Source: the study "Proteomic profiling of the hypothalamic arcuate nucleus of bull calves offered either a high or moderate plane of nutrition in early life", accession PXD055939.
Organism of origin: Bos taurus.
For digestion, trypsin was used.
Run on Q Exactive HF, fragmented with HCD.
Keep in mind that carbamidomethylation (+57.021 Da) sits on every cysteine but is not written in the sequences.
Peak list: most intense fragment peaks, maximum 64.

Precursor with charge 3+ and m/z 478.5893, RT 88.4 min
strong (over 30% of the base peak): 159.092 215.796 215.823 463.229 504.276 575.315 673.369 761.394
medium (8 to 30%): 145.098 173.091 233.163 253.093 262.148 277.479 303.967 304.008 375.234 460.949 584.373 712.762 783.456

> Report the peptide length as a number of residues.
Number of residues: 12.

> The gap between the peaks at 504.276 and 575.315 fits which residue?
The step is 71.039; alanine (A) has residue mass 71.037 and matches it.

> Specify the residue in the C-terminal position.
Arginine (R).

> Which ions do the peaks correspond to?
463.229: b_4; 159.092: imm(W); 575.315: y_5; 673.369: b_6; 504.276: y_4; 761.394: y_6; 375.234: y_3; 253.093: b_2; 262.148: y_2

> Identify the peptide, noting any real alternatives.
#1 HDPLPLWAELSR | firm

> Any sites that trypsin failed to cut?
No missed sites.